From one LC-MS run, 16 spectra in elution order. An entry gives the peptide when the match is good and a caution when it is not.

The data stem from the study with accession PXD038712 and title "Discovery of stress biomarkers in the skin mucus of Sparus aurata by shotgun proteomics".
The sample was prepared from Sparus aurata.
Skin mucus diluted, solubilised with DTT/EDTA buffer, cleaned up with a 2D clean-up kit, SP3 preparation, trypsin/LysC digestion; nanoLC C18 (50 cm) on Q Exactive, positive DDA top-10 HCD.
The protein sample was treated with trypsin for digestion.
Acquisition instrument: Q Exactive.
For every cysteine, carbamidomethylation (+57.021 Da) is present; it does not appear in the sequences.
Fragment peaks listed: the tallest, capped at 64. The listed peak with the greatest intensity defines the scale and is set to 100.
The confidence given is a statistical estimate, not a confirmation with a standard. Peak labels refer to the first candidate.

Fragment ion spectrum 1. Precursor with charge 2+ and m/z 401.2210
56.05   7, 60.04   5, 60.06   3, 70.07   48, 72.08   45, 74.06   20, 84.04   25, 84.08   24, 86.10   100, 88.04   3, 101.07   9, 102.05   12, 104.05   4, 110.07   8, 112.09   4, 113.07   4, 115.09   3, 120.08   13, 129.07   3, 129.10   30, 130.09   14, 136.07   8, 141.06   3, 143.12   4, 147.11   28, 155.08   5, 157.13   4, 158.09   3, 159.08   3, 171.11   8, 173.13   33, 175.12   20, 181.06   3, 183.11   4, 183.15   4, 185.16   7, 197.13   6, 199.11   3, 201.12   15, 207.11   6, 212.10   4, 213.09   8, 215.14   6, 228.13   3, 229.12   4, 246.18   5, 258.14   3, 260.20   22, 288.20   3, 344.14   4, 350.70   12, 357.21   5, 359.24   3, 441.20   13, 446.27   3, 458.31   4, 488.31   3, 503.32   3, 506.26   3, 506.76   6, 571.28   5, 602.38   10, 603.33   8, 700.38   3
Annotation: 147.11 -> y1+ +K | 260.20 -> y2+ +I | 488.31 -> y4+ +ID | 603.33 -> y5+ +D | 700.38 -> y6+ +P | 350.70 -> y6++ | 199.11 -> b2+ +TP | 129.10 -> y1-H2O+ | 130.09 -> y1-NH3+ | 357.21 -> y3-H2O+ | 74.06 -> a1+ | 171.11 -> a2+ | 344.14 -> internal-DID | 441.20 -> internal-PDID | 70.07 -> imm(P) | 84.08 -> imm(K-NH3) | 86.10 -> imm(L/I) | 88.04 -> imm(D)
Assignment: TPDIDIK (prob. 50%); or TPDLDIK (prob. 50%)
The sequence fits with Ile and with Leu.

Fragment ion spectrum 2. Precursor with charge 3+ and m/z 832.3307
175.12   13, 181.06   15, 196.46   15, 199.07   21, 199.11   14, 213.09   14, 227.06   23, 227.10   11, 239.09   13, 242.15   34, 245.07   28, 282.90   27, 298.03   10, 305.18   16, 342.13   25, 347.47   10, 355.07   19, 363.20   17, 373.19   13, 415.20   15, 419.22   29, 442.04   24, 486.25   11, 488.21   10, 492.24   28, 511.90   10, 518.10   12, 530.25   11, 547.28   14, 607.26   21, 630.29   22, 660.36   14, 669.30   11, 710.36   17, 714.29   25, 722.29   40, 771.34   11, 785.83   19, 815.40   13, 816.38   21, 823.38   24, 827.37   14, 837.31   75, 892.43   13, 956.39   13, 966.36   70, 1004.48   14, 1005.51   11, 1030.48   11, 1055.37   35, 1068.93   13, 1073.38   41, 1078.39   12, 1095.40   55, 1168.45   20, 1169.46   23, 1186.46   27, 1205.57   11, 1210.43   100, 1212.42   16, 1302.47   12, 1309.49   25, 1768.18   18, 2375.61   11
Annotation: 175.12 -> y1+ +R | 363.20 -> y3+ +ST | 492.24 -> y4+ +E | 607.26 -> y5+ +D | 722.29 -> y6+ +D | 837.31 -> y7+ +D | 966.36 -> y8+ +E | 1095.40 -> y9+ +E | 1210.43 -> y10+ +D | 1309.49 -> y11+ +V | 245.07 -> b2+ +ED | 1073.38 -> b9+ | 1186.46 -> b10+ +I | 227.06 -> b2-H2O+ | 1055.37 -> b9-H2O+ | 1168.45 -> b10-H2O+ | 199.11 -> internal-PE-CO | 213.09 -> internal-DP | 227.10 -> internal-PE | 342.13 -> internal-DPE | 486.25 -> internal-KDEI | 714.29 -> internal-PEDKDE | 1169.46 -> b10-H2O+ M+1
Assignment: EDDPEDKDEIVDEEDDDESTR (prob. 99%)
Residues whose order the peaks leave open: E1-D2, D3-E9, S19-T20

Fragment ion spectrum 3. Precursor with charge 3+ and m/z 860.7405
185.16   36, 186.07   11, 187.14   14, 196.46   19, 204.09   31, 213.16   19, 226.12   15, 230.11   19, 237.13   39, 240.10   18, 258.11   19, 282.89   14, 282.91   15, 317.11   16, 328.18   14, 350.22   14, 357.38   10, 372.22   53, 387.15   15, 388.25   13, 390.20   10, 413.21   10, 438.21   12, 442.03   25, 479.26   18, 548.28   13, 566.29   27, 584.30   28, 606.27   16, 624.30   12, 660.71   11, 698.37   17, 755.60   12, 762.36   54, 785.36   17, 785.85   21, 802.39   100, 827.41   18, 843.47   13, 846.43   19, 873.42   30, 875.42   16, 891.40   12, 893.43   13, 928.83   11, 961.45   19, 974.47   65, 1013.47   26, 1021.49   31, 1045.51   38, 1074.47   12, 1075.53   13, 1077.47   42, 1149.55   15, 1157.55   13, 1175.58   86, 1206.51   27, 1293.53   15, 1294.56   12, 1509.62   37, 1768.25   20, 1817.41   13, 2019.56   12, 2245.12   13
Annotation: 606.27 -> y5+ | 802.39 -> y7+ +PV | 873.42 -> y8+ +A | 974.47 -> y9+ +T | 1045.51 -> y10+ +A | 237.13 -> b2+ +VH | 350.22 -> b3+ +I | 479.26 -> b4+ +E | 566.29 -> b5+ +S | 893.43 -> b8+ +PET | 1021.49 -> b9+ +Q | 1149.55 -> b10+ +Q | 785.36 -> y7-NH3+ | 548.28 -> b5-H2O+ | 875.42 -> b8-H2O+ | 438.21 -> b8-H2O++ | 387.15 -> internal-QEE
Assignment: VHIESPETQQEEQATAPVNTEDK (prob. 99%)
Residues whose order the peaks leave open: V1-H2, P6-T8, E11-Q13, P17-V18, N19-K23

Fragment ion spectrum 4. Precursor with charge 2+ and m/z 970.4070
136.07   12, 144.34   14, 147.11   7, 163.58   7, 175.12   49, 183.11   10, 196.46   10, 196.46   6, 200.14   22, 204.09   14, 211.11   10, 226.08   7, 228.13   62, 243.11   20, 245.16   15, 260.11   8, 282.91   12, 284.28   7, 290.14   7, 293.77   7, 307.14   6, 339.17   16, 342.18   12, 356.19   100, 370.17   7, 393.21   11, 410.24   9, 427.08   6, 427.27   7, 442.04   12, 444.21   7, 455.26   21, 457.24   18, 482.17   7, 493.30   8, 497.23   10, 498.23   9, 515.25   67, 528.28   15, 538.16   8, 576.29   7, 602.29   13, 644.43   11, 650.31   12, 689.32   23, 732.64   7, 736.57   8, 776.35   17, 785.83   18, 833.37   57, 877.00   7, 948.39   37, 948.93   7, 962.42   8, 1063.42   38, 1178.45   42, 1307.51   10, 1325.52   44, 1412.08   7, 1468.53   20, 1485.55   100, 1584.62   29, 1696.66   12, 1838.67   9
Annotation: 175.12 -> y1+ +R | 290.14 -> y2+ +D | 515.25 -> y4+ +PQ | 602.29 -> y5+ +S | 689.32 -> y6+ +S | 776.35 -> y7+ +S | 833.37 -> y8+ +G | 948.39 -> y9+ +D | 1063.42 -> y10+ +D | 1178.45 -> y11+ +D | 1325.52 -> y12+ +F | 1485.55 -> y13+ +C | 1584.62 -> y14+ +V | 228.13 -> b2+ +LN | 356.19 -> b3+ +Q | 455.26 -> b4+ +V | 498.23 -> y4-NH3+ | 1307.51 -> y12-H2O+ | 1468.53 -> y13-NH3+ | 211.11 -> b2-NH3+ | 339.17 -> b3-NH3+ | 200.14 -> a2+ | 427.27 -> a4+ | 243.11 -> internal-NQ | 260.11 -> internal-VC | 342.18 -> internal-NQV | 538.16 -> internal-CFDD
Assignment: LNQVCFDDDGSSSPQDR (prob. 99%)
Residues whose order the peaks leave open: L1-N2, P14-Q15

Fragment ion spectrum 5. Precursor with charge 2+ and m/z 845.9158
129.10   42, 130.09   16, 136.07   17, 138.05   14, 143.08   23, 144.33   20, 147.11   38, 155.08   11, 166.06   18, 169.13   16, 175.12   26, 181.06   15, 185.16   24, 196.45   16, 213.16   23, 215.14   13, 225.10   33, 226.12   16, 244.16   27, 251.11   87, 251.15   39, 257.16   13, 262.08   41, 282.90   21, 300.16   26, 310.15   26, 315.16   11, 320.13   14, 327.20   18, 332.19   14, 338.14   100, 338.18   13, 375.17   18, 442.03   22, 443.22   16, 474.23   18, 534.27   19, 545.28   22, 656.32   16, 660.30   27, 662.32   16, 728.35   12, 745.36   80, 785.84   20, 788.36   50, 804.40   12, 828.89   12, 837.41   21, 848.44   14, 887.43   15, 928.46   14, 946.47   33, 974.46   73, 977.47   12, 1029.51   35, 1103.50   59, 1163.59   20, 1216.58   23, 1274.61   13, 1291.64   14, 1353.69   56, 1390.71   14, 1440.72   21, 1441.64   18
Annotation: 147.11 -> y1+ +K | 332.19 -> y3+ +NA | 745.36 -> y7+ | 1029.51 -> y10+ +GNL | 1353.69 -> y13+ +PVQ | 1440.72 -> y14+ +S | 251.11 -> b2+ +[Acetyl]-AH | 338.14 -> b3+ +S | 534.27 -> b5+ +PV | 662.32 -> b6+ +Q | 946.47 -> b9+ +GNL | 129.10 -> y1-H2O+ | 130.09 -> y1-NH3+ | 315.16 -> y3-NH3+ | 443.22 -> y4-NH3+ | 320.13 -> b3-H2O+ | 928.46 -> b9-H2O+ | 310.15 -> a3+ | 837.41 -> parent-NH3++
Assignment: [Acetyl]-AHSPVQGNLPGMQNAK (prob. 90%)
Residues whose order the peaks leave open: A1-H2, P4-V5, G7-L9, P10-Q13, N14-A15

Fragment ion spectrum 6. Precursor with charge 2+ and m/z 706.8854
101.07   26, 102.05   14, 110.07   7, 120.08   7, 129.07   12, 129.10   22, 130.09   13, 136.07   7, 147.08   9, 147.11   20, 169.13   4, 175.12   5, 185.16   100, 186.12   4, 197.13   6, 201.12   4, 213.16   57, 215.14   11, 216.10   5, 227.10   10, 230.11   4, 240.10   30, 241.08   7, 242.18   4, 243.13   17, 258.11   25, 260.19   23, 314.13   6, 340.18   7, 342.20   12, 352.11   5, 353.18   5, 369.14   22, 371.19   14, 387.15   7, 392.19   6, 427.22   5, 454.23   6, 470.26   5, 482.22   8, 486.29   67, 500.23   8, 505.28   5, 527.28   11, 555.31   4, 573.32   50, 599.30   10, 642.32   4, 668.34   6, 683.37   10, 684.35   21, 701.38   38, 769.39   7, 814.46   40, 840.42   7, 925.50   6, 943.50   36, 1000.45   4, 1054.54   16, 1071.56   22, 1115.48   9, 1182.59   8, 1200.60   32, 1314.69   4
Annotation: 147.11 -> y1+ +K | 260.19 -> y2+ +L | 486.29 -> y4+ +PE | 573.32 -> y5+ +S | 701.38 -> y6+ +Q | 814.46 -> y7+ +I | 943.50 -> y8+ +E | 1071.56 -> y9+ +Q | 1200.60 -> y10+ +E | 213.16 -> b2+ +VL | 342.20 -> b3+ +E | 470.26 -> b4+ +Q | 599.30 -> b5+ +E | 129.10 -> y1-H2O+ | 130.09 -> y1-NH3+ | 242.18 -> y2-H2O+ | 555.31 -> y5-H2O+ | 683.37 -> y6-H2O+ | 684.35 -> y6-NH3+ | 925.50 -> y8-H2O+ | 1054.54 -> y9-NH3+ | 527.28 -> y9-H2O++ | 1182.59 -> y10-H2O+ | 185.16 -> a2+ | 215.14 -> internal-LE-CO | 216.10 -> internal-QS | 227.10 -> internal-PE | 230.11 -> internal-EQ-CO | 240.10 -> internal-EQ-H2O | 243.13 -> internal-LE | 258.11 -> internal-EQ | 314.13 -> internal-SPE | 340.18 -> internal-PEL | 353.18 -> internal-LEQ-H2O | 369.14 -> internal-EQE-H2O | 371.19 -> internal-LEQ | 387.15 -> internal-EQE | 427.22 -> internal-SPEL | 500.23 -> internal-LEQE | 101.07 -> imm(Q) | 102.05 -> imm(E)
Assignment: VLEQEIQSPELK (prob. 99%)
Residues whose order the peaks leave open: V1-L2, P9-E10

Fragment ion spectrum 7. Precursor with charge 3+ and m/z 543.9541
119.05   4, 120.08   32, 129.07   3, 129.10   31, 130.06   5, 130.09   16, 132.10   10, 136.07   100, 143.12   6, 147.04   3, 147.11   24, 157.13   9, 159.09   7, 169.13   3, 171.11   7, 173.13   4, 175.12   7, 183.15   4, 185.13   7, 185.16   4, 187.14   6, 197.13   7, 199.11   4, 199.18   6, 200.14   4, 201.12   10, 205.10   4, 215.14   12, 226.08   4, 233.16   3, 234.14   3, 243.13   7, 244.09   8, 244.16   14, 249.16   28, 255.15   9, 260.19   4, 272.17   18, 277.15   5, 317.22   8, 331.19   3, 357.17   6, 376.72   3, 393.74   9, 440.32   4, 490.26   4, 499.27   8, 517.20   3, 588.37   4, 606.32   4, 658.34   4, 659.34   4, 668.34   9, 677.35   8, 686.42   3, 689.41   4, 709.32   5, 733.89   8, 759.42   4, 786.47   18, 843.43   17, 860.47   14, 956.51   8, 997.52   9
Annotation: 147.11 -> y1+ +K | 260.19 -> y2+ +L | 317.22 -> y3+ +G | 759.42 -> y7+ | 860.47 -> y8+ +T | 997.52 -> y9+ +H | 499.27 -> y9++ | 677.35 -> y12++ +ENL | 733.89 -> y13++ +L | 277.15 -> b2+ +YL | 129.10 -> y1-H2O+ | 130.09 -> y1-NH3+ | 843.43 -> y8-NH3+ | 490.26 -> y9-H2O++ | 668.34 -> y12-H2O++ | 249.16 -> a2+ | 143.12 -> internal-GL-CO | 157.13 -> internal-AL-CO | 171.11 -> internal-GL | 185.13 -> internal-AL | 215.14 -> internal-LE-CO | 226.08 -> internal-EN-H2O | 243.13 -> internal-LE | 244.09 -> internal-EN | 357.17 -> internal-LEN | 136.07 -> imm(Y)
Assignment: YLENLHTEALEGLK (prob. 99%)
Residues whose order the peaks leave open: E3-L5, E8-E11

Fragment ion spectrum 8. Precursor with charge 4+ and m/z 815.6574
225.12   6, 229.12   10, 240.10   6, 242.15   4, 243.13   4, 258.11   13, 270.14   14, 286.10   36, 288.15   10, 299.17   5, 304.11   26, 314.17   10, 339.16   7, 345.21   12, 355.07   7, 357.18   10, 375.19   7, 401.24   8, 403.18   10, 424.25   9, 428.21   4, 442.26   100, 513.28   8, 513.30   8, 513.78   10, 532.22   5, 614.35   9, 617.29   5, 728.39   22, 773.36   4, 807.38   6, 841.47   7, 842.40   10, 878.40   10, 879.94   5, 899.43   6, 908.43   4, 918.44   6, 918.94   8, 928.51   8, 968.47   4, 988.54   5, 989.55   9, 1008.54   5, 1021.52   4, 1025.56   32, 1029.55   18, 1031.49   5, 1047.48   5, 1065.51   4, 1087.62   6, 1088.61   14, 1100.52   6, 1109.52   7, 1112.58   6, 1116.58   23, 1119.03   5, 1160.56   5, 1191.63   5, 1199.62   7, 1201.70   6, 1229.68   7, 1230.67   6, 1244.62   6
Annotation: 345.21 -> y3+ +PTK | 442.26 -> y4+ +P | 513.30 -> y5+ +A | 614.35 -> y6+ +T | 728.39 -> y7+ +N | 841.47 -> y8+ +L | 928.51 -> y9+ +S | 1025.56 -> y10+ +P | 513.28 -> y10++ | 1112.58 -> y11+ +S | 1199.62 -> y12+ +S | 304.11 -> b3+ +SSE | 403.18 -> b4+ +V | 532.22 -> b5+ +E | 773.36 -> b7+ +QL | 424.25 -> y4-H2O+ | 1008.54 -> y10-NH3+ | 286.10 -> b3-H2O+ | 1065.51 -> b19-H2O++ | 1109.52 -> b20-NH3++ | 375.19 -> a4+ | 229.12 -> internal-EV | 240.10 -> internal-EQ-H2O | 242.15 -> internal-QL | 258.11 -> internal-EQ | 270.14 -> internal-TAP | 339.16 -> internal-VEQ-H2O | 357.18 -> internal-VEQ
Assignment: SSEVEQLSQSEDHLHLLQSSPSLNTAPPTK (prob. 90%)
Residues whose order the peaks leave open: S1-E3, Q6-L7, S8-Q18, P28-K30

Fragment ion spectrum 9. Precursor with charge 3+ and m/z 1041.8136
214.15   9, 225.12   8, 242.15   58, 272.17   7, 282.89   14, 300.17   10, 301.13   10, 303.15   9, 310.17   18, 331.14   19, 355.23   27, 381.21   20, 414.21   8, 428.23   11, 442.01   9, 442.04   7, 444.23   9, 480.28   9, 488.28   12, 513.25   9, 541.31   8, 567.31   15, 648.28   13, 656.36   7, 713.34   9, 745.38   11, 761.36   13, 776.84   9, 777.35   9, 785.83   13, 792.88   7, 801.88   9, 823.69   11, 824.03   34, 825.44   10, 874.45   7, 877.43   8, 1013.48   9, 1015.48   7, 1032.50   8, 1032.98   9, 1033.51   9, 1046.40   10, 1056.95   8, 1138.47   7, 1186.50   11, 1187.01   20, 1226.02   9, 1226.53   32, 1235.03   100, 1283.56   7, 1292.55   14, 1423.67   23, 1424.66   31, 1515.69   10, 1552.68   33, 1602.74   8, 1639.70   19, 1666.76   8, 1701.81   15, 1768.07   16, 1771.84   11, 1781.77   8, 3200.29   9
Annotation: 488.28 -> y4+ | 745.38 -> y6+ +QE | 1013.48 -> y8+ +HM | 1423.67 -> y12+ | 1186.50 -> y20++ | 1235.03 -> y21++ +P | 242.15 -> b2+ +IQ | 355.23 -> b3+ +L | 541.31 -> b4+ +W | 1226.02 -> y21-H2O++ | 1226.53 -> y21-NH3++ | 225.12 -> b2-NH3+ | 214.15 -> a2+ | 414.21 -> internal-LWN | 428.23 -> internal-QLW | 1187.01 -> y20++ M+1 | 1424.66 -> y12+ M+1
Assignment: IQLWNPPYTDDDNQPGQQHMQELAER (prob. 90%)
Residues whose order the peaks leave open: I1-Q2, P7-Q14, P15-Q18, H19-M20, Q21-E22, L23-R26

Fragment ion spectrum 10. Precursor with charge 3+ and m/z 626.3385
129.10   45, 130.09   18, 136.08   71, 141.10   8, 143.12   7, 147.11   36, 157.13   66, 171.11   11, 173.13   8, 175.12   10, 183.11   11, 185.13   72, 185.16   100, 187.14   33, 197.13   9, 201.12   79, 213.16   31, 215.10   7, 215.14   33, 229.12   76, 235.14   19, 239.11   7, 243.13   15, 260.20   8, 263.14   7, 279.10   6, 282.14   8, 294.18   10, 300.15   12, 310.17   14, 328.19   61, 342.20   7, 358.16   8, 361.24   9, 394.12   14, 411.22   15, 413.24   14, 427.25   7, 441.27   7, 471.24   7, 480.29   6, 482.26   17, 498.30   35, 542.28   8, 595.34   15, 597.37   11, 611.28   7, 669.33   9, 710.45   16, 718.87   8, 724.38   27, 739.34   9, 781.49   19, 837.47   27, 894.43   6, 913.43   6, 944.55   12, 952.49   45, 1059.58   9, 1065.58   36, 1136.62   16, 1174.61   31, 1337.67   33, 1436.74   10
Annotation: 147.11 -> y1+ +K | 260.20 -> y2+ +I | 361.24 -> y3+ +T | 498.30 -> y4+ +H | 597.37 -> y5+ +V | 710.45 -> y6+ +L | 781.49 -> y7+ +A | 944.55 -> y8+ +Y | 1059.58 -> y9+ +D | 1174.61 -> y10+ +D | 1337.67 -> y11+ +Y | 669.33 -> y11++ | 1436.74 -> y12+ +V | 718.87 -> y12++ | 213.16 -> b2+ +IV | 328.19 -> b3+ +D | 441.27 -> b4+ +I | 129.10 -> y1-H2O+ | 130.09 -> y1-NH3+ | 480.29 -> y4-H2O+ | 310.17 -> b3-H2O+ | 185.16 -> a2+ | 394.12 -> internal-YDD | 427.25 -> internal-VDIV | 136.08 -> imm(Y)
Assignment: IVDIVYDDYALVHTIK (prob. 99%)
Residues whose order the peaks leave open: I1-V2

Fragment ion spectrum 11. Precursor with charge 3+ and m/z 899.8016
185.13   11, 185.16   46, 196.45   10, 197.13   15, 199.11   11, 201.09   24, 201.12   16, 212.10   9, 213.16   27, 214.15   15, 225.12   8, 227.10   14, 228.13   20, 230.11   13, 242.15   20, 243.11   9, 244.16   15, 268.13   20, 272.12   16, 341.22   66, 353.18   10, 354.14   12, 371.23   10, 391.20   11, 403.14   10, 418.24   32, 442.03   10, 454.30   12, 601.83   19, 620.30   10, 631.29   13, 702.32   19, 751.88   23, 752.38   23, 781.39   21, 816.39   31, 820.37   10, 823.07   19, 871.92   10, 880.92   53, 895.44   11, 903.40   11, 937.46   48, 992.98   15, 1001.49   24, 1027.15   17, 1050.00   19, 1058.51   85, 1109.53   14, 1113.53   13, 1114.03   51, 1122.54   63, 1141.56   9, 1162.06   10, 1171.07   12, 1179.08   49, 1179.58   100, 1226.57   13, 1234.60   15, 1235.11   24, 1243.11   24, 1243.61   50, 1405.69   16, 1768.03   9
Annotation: 418.24 -> y4+ | 620.30 -> y6+ +SD | 820.37 -> y8+ +AE | 601.83 -> y11++ +LLR | 751.88 -> y14++ +AND | 816.39 -> y15++ +E | 880.92 -> y16++ +E | 937.46 -> y17++ +L | 1001.49 -> y18++ +Q | 1058.51 -> y19++ +N | 1122.54 -> y20++ +Q | 1179.08 -> y21++ +L | 1243.11 -> y22++ +Q | 213.16 -> b2+ +IV | 341.22 -> b3+ +Q | 454.30 -> b4+ +L | 871.92 -> y16-H2O++ | 992.98 -> y18-NH3++ | 1050.00 -> y19-NH3++ | 1113.53 -> y20-H2O++ | 1114.03 -> y20-NH3++ | 1234.60 -> y22-NH3++ | 185.16 -> a2+ | 201.09 -> internal-EA | 214.15 -> internal-QL-CO | 228.13 -> internal-VQ | 242.15 -> internal-QL | 243.11 -> internal-QN | 403.14 -> internal-AESD | 752.38 -> y14++ M+1 | 1179.58 -> y21++ M+1 | 1235.11 -> y22-NH3++ M+1 | 1243.61 -> y22++ M+1
Assignment: IVQLQNQLEEANDLLRAESDTAAR (prob. 99%)
Residues whose order the peaks leave open: I1-V2, A11-D13, L14-R16, A17-E18, S19-D20, T21-R24

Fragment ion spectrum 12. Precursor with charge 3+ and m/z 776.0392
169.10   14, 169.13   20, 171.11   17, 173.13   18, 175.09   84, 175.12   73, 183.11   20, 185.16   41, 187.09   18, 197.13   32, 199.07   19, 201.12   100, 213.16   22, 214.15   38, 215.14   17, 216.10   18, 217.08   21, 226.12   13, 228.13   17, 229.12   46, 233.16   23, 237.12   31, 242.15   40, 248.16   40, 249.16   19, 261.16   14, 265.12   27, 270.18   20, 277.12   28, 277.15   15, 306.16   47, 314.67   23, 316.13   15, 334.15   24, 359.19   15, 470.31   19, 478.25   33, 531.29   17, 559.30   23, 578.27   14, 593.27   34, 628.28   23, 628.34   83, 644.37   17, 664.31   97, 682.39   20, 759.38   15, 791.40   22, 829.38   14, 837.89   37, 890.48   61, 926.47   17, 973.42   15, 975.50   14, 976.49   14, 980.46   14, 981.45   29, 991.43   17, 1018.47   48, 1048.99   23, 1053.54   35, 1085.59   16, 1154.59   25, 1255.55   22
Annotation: 248.16 -> y2+ +TK | 478.25 -> y4+ +TE | 593.27 -> y5+ +D | 664.31 -> y6+ +A | 890.48 -> y8+ +LL | 1053.54 -> y9+ +Y | 1154.59 -> y10+ +T | 242.15 -> b2+ +QL | 359.19 -> y3-H2O+ | 759.38 -> y7-H2O+ | 991.43 -> b9-H2O+ | 1255.55 -> b11-H2O+ | 214.15 -> a2+
Assignment: QLFESESSTYTYLLADTETK (prob. 90%)
Residues whose order the peaks leave open: Q1-L2, F3-Y10, T17-E18, T19-K20

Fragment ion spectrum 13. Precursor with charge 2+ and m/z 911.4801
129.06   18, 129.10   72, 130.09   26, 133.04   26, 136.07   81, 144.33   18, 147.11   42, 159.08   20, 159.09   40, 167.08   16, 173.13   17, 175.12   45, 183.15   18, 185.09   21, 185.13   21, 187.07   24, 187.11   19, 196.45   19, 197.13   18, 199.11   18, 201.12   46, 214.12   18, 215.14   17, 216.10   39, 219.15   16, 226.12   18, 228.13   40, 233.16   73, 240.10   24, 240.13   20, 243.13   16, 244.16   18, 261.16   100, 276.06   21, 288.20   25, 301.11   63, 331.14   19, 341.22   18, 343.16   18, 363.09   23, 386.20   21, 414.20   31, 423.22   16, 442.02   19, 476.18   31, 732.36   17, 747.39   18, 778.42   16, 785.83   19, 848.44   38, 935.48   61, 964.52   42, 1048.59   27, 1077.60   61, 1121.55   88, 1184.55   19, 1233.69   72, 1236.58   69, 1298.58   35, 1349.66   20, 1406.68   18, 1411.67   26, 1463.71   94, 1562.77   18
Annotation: 175.12 -> y1+ +R | 778.42 -> y7+ | 964.52 -> y9+ +SV | 1077.60 -> y10+ +I | 1233.69 -> y12+ +GV | 201.12 -> b2+ +LS | 476.18 -> b4+ +CD | 173.13 -> a2+ | 133.04 -> imm(C(cam)) | 136.07 -> imm(Y)
Assignment: LSCDIGVISVQAALYGR (prob. 90%)
Residues whose order the peaks leave open: L1-S2, C3-D4, G6-V7, S9-V10, Q11-G16

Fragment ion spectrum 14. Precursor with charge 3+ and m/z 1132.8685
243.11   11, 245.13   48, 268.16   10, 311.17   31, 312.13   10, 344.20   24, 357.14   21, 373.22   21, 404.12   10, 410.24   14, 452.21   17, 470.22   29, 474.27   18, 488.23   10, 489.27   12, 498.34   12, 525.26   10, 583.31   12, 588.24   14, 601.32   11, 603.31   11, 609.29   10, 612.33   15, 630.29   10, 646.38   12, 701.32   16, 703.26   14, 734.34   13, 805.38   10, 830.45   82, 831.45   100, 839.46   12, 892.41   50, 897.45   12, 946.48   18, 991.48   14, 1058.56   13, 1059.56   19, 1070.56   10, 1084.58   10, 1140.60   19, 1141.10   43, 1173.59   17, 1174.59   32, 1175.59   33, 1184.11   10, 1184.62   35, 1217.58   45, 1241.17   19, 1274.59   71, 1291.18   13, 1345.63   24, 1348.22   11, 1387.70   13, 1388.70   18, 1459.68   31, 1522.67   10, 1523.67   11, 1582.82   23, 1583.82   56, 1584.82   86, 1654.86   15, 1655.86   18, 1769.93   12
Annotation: 373.22 -> y3+ +PTR | 474.27 -> y4+ +T | 603.31 -> y5+ +E | 734.34 -> y6+ +M | 805.38 -> y7+ +A | 892.41 -> y8+ +S | 991.48 -> y9+ +V | 1217.58 -> y11+ +PE | 609.29 -> y11++ | 1274.59 -> y12+ +G | 1345.63 -> y13+ +A | 1459.68 -> y14+ +N | 488.23 -> b5+ | 601.32 -> b6+ +L | 357.14 -> b4-H2O+ | 470.22 -> b5-H2O+ | 583.31 -> b6-H2O+ | 243.11 -> internal-NAG | 703.26 -> internal-PETMED
Assignment: ESASILPETMEDSLFSSLNAGPEVSAMETPTR (prob. 90%)
Residues whose order the peaks leave open: E1-I5, P7-L18, P22-E23, P30-R32

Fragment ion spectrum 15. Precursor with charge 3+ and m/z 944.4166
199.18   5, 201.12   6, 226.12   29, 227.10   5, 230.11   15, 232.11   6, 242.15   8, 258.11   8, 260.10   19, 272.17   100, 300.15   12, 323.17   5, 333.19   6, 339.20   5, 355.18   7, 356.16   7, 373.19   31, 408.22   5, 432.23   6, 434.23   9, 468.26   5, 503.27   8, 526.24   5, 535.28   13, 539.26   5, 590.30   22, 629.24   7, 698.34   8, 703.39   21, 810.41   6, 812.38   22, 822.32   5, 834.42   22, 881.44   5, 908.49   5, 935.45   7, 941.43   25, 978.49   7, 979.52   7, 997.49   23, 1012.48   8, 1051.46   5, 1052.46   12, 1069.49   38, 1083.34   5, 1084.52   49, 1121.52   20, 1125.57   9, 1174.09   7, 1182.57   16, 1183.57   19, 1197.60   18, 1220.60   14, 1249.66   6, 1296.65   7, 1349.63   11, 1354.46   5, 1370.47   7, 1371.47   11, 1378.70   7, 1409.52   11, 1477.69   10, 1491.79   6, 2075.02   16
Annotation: 432.23 -> y3+ +WAR | 503.27 -> y4+ +A | 590.30 -> y5+ +S | 703.39 -> y6+ +I | 834.42 -> y7+ +M | 997.49 -> y8+ +Y | 1084.52 -> y9+ +S | 1197.60 -> y10+ +I | 230.11 -> b2+ +TQ | 822.32 -> b7+ | 1409.52 -> b12+ | 339.20 -> internal-PQI
Assignment: TQTDFNDLEDDDPQISYMISAWAR (prob. 90%)
Residues whose order the peaks leave open: T1-Q2, T3-D7, L8-D12, P13-Q14, W22-R24

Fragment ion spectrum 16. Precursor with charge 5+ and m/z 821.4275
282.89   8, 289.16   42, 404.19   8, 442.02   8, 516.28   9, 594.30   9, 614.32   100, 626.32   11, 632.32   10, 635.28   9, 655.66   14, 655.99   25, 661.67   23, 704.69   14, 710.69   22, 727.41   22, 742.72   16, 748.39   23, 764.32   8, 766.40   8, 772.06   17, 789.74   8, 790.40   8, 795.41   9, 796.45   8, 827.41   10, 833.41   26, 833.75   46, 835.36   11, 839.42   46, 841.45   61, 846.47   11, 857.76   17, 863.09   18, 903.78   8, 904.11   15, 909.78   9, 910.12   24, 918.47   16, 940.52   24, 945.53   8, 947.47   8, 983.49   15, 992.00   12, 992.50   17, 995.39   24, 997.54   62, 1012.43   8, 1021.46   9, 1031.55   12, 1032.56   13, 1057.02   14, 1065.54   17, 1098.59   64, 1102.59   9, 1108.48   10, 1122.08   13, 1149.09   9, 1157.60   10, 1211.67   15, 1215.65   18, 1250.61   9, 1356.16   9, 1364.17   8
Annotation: 289.16 -> y3+ +GGR | 404.19 -> y4+ +D | 614.32 -> y6+ +PI | 727.41 -> y7+ +L | 841.45 -> y8+ +N | 940.52 -> y9+ +V | 997.54 -> y10+ +G | 1098.59 -> y11+ +T | 1211.67 -> y12+ +I | 992.00 -> b19++ | 661.67 -> b19+++ | 1065.54 -> b20++ +F | 710.69 -> b20+++ | 1122.08 -> b21++ +L | 748.39 -> b21+++ | 1157.60 -> b22++ +A | 772.06 -> b22+++ | 839.42 -> b24+++ +SD | 863.09 -> b25+++ +A | 983.49 -> b19-NH3++ | 1057.02 -> b20-NH3++ | 1149.09 -> b22-NH3++ | 1364.17 -> b27-H2O++ | 992.50 -> b19++ M+1
Assignment: QTHALGRPGEVEEVAHSIAFLASDAASFITGVNLPIDGGR (prob. 90%)
Residues whose order the peaks leave open: Q1-A19, S23-D24, A26-F28, P35-I36, G38-R40